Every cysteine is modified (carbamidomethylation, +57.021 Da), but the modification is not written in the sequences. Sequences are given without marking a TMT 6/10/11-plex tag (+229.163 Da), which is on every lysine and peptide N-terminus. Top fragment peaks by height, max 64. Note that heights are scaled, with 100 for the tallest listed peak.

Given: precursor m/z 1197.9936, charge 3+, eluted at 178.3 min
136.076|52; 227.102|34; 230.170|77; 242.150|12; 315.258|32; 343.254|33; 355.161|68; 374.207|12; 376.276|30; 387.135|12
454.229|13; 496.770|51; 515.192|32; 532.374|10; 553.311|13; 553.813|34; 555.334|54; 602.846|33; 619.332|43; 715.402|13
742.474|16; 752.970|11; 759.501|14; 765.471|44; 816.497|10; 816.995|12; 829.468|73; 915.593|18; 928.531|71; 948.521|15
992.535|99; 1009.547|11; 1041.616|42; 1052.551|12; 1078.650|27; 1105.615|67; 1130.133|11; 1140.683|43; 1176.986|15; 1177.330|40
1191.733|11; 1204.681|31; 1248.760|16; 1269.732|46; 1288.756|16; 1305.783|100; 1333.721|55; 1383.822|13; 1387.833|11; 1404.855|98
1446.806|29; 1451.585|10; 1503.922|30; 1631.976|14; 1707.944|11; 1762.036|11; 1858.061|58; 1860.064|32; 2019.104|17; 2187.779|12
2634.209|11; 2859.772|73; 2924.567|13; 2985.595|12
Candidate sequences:
  LM(ox)EPIYLVEIQCPEQVVGGIYGVLNRK	99%
PTMs: oxidation on M2
Formula: C157[13C]8H269N37[15N]2O45S2
Error: -0.6 ppm
Share of listed intensity explained: 78%
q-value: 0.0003
Protein match: Elongation factor 2 (EEF2, P13639)
Protein positions: 740-766
Neutral mass: 3590.959 Da
Residues whose order the peaks leave open: M2-E3, P4-I5, P13-E14, G22-V23, L24-N25
Annotation:
| m/z | ion |
|---|---|
| 1305.783 | y_10 |
| 992.535 | b_6 |
| 1404.855 | y_11 |
| 230.170 | tag ion |
| 829.468 | b_5 |
| 928.531 | b_6-CH4SO |
| 355.161 | int PEQ |
| 1105.615 | b_7 |
| 1858.061 | y_15 |
| 1333.721 | b_9 |
| 555.334 | b_3-CH4SO |
| 136.076 | immonium Y |
| 1269.732 | b_9-CH4SO |
| 765.471 | b_5-CH4SO |
| 1140.683 | b_8-CH4SO |
| 619.332 | b_3 |
| 1041.616 | b_7-CH4SO |
| 227.102 | int EP |
| 343.254 | b_1 |
| 315.258 | a_1 |
| 515.192 | int QCPE |
| 1204.681 | b_8 |
| 376.276 | y_1 |
| 1503.922 | y_12 |
| 1446.806 | b_10 |
| 1078.650 | y_7 |
| 915.593 | y_6 |
| 1288.756 | y_10-NH3 |
| 1248.760 | y_9 |
| 742.474 | y_4-NH3 |
| 1631.976 | y_13 |
| 759.501 | y_4 |
| 454.229 | int PEQV |
| 715.402 | int PIYLVE |
| 816.995 | y_13^2+ isotope |
| 387.135 | int CPE |
| 242.150 | int IQ |
| 374.207 | int PIY |
| 1009.547 | y_16^2+ |
| 1130.133 | y_18^2+ |
| 1387.833 | y_11-NH3 |
| 1191.733 | y_8 |
| 532.374 | y_2 |
| 816.497 | y_13^2+ |

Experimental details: Source organism: Homo sapiens. Sample conditions: material: lung tissue; clinical group: never-smoker lung adenocarcinoma without EGFR or ALK alteration; extract: tryptic peptides, high-pH reversed-phase fraction, global proteome; fraction: 15. Digest: trypsin. Fragmentation by HCD; spectra measured on Q Exactive.